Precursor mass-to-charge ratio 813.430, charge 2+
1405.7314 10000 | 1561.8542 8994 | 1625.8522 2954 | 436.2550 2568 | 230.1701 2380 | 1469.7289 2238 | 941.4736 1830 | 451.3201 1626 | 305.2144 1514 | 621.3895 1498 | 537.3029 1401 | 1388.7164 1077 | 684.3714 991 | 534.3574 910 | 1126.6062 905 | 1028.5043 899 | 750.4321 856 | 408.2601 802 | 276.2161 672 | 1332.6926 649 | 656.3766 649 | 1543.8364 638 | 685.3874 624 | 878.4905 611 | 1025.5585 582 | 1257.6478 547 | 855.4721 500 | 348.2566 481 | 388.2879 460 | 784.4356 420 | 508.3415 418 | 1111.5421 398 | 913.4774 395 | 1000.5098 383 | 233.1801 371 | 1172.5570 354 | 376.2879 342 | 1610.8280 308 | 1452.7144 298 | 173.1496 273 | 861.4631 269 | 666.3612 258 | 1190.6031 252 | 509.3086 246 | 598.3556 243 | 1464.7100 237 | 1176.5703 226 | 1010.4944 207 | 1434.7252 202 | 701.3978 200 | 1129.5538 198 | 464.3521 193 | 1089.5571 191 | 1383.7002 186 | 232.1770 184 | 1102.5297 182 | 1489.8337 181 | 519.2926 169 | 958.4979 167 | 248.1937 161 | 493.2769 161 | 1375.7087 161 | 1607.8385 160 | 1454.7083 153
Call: [+304.2071]-MTFQESM[+15.9949]K[+304.2071], 0.99
Modifications: a TMTpro tag on the N-terminus, oxidation on M7 and a TMTpro tag on K8 | Chemical formula: C58[13C]14H118N12[15N]4O21S2 | Monoisotopic mass: 1624.8450 Da | Matched intensity: 41% | Bond coverage: 6 of 7 | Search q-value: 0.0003 | Taxon: Python bivittatus | Residues the ladder does not order: Q4-E5
Annotation: cleaved tag at 305.2144 | a1 at 408.2601 | b1 at 436.2550 | y1 at 451.3201 | a2 at 509.3086 | b2-H2O at 519.2926 | y2-CH4SO at 534.3574 | b2 at 537.3029 | y2 at 598.3556 | y3-CH4SO at 621.3895 | a3 at 656.3766 | b3-H2O at 666.3612 | b3 at 684.3714 | y3 at 685.3874 | y4-CH4SO at 750.4321 | y5-CH4SO at 878.4905 | a5 at 913.4774 | b5 at 941.4736 | a6 at 1000.5098 | b6-H2O at 1010.4944 | y6-CH4SO at 1025.5585 | b6 at 1028.5043 | y6 at 1089.5571 | b7-CH4SO at 1111.5421 | y7-CH4SO at 1126.6062 | y7 at 1190.6031 | p at 1625.8522

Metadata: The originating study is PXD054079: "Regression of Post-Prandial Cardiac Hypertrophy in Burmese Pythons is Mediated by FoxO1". Organism of origin: Python bivittatus. Experimental condition: material: heart ventricle tissue; mixed: pooled feeding timepoints (TMT multiplex). Digestion protease: trypsin. Recorded on Q Exactive HF-X. These are deconvoluted peaks, so an ion of higher charge, the precursor included, can appear at its 1+ m/z.